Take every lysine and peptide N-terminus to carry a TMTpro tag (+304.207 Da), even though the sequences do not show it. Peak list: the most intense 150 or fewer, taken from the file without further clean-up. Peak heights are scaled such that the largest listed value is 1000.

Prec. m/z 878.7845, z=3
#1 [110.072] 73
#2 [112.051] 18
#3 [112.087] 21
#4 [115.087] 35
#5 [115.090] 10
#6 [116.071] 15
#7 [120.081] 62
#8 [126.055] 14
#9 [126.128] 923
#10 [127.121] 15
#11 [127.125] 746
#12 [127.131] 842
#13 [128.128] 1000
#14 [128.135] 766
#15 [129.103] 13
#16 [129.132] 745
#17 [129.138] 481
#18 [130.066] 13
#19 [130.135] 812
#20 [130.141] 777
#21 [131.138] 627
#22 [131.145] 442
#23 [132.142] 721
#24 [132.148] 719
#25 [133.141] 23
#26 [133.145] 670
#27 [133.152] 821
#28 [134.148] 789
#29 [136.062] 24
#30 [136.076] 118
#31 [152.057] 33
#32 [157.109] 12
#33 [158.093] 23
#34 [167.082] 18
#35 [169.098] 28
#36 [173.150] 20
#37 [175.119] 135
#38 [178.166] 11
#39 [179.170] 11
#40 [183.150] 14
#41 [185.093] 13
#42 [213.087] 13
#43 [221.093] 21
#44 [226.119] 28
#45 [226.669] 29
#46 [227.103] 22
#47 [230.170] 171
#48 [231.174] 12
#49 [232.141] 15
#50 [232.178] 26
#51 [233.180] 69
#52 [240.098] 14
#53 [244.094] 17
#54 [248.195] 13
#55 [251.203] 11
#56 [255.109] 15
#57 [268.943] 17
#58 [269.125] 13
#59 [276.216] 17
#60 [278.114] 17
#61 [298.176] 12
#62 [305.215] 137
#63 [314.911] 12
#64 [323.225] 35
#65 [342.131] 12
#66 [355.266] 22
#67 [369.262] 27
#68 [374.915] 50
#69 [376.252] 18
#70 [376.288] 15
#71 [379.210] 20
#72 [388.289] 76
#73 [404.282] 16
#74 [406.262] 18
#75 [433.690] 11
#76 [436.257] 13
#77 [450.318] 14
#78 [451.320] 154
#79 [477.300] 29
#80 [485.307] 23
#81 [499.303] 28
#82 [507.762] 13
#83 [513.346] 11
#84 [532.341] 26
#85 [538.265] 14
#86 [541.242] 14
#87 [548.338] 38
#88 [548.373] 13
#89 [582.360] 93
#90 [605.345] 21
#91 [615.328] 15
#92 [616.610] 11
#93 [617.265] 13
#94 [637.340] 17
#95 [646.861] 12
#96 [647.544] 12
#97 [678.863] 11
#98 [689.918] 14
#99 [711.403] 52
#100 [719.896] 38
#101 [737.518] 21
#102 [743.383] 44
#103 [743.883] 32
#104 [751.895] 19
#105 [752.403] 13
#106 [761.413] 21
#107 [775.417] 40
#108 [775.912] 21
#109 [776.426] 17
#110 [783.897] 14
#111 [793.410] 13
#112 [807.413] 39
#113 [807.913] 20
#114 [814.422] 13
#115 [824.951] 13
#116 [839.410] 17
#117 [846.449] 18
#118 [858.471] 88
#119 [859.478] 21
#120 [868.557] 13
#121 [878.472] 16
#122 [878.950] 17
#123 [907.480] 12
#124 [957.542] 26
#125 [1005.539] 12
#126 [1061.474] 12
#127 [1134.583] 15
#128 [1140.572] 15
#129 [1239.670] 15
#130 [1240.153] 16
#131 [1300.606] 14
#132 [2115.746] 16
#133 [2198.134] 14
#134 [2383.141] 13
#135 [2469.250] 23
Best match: KMEM(ox)EM(ox)EQVFEMK [secure]
Mods: oxidation on M4 and oxidation on M6
Mass error: -3.0 ppm
Source protein: Septin-7 (SEPTIN7, Q16181)
Position in protein: 352-364
Organism: Homo sapiens
Precursor neutral mass: 2633.332 Da
Peak labels: reporter ion at 128.128; reporter ion at 126.128; reporter ion at 127.131; reporter ion at 133.152; reporter ion at 130.135; reporter ion at 134.148; reporter ion at 130.141; reporter ion at 128.135; reporter ion at 127.125; reporter ion at 129.132; reporter ion at 132.142; reporter ion at 132.148; reporter ion at 133.145; reporter ion at 131.138; reporter ion at 129.138; reporter ion at 131.145; y1 at 451.320; cleaved tag at 305.215; y2 at 582.360; y4 at 858.471; immonium F at 120.081; y3 at 711.403; b3(2+) at 499.303; b1(2+) at 369.262; y5 at 957.542; reporter ion at 133.141; y4 13C at 859.478; b1 at 737.518; b5(2+) at 637.340; b8(2+) at 839.410; reporter ion at 127.121; b2 at 868.557

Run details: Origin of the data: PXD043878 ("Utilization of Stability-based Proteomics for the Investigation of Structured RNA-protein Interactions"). Origin (species): Homo sapiens. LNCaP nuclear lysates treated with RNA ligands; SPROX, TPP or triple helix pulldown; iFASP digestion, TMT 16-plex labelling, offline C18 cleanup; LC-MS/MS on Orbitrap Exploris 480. Sample details: strain: LNCaP; material: nuclear lysate. Digest: trypsin. Spectra from Orbitrap Exploris 480, fragmentation method HCD.